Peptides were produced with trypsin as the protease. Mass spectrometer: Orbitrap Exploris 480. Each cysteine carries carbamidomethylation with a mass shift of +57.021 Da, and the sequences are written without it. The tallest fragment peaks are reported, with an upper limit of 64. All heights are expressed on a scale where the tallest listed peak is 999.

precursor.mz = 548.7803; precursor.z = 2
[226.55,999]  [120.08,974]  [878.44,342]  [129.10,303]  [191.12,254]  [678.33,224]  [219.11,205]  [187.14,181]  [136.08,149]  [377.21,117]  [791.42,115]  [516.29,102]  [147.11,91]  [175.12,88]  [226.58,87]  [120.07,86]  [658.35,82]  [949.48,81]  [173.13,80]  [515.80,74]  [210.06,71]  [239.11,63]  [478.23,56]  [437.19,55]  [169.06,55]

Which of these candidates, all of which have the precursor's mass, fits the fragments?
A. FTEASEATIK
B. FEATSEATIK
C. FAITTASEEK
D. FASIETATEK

Candidate D. Ion matches (b and y): 2 for A, 2 for B, 4 for C and 7 for D.

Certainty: 0.99
Identified fragments: 120.08 is imm F, 129.10 is y1-H2O, 147.11 is y1, 191.12 is a2, 219.11 is b2, 377.21 is y3, 678.33 is y6, 791.42 is y7, 878.44 is y8, 949.48 is y9